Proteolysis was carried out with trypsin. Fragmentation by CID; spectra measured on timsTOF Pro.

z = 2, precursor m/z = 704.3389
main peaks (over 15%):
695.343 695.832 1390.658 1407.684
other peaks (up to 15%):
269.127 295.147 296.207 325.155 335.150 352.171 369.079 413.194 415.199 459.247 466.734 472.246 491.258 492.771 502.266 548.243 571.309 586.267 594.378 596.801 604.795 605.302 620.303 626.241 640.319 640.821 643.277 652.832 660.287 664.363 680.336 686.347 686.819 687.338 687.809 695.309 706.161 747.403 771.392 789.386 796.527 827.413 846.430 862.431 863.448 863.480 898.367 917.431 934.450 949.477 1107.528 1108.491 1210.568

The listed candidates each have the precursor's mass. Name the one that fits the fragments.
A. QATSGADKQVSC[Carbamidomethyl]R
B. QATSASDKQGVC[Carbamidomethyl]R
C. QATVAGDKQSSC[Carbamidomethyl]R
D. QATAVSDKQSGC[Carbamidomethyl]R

Candidate B: QATSASDKQGVC[Carbamidomethyl]R. Counting the matched b and y ions gives 4 for A, 8 for B, 5 for C and 4 for D.

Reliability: 0.99
Fragment assignments:
y(2): 335.150
y(11)++: 604.795
y(12)++: 640.319
b(7)-H2O: 643.277
precursor-H2O++: 695.343
precursor-NH3++: 695.832
y(6): 747.403
b(8): 789.386
y(7): 862.431
b(9): 917.431
y(8): 949.477
y(10): 1107.528
precursor: 1407.684